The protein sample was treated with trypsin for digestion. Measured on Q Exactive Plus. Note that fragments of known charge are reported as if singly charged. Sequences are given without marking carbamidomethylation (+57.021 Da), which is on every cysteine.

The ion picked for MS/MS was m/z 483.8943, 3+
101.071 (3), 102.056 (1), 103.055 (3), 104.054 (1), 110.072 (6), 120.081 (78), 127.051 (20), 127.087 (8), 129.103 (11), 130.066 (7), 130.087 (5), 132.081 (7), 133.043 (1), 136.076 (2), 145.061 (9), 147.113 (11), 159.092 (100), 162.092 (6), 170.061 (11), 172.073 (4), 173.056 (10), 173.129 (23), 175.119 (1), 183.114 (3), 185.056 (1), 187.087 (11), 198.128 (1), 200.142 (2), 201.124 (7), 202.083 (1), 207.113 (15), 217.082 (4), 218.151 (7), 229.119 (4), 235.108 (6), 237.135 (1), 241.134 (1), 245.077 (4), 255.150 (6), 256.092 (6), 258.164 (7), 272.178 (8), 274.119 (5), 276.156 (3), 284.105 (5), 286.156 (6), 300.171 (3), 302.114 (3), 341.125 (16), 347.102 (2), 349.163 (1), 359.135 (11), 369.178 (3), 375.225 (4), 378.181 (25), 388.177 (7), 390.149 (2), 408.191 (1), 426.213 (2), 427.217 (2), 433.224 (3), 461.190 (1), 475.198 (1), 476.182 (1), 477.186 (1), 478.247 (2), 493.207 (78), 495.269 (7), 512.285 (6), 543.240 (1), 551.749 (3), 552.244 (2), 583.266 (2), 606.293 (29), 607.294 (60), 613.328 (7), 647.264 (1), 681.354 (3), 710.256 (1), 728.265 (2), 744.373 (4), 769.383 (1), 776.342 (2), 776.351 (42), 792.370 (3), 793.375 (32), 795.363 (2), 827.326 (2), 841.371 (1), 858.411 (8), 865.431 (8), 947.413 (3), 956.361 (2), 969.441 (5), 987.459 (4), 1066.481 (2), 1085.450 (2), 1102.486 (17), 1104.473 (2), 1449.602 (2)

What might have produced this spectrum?
FSIDENMTHVEK [high]

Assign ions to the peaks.
y1 +K at 147.113; y2 +E at 276.156; y3 +V at 375.225; y4 +H at 512.285; y5 +T at 613.328; y6 +M at 744.373; y7 +N at 858.411; y8 +E at 987.459; y9 +D at 1102.486; y9²⁺ at 551.749; b2 +FS at 235.108; y1-H2O at 129.103; y1-NH3 at 130.087; y8-H2O at 969.441; y9-NH3 at 1085.450; a2 at 207.113; int(ENMT) at 476.182; imm. E at 102.056; imm. M at 104.054; imm. H at 110.072; imm. F at 120.081

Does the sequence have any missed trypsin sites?
Zero.

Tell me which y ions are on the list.
y1, y2, y3, y4, y5, y6, y7, y8 and y9.

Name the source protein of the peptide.
Universal stress protein E (WP5S18C02_21170, A0A6S5JK84), residues 236 to 247; number of other genes with the same peptide: 2.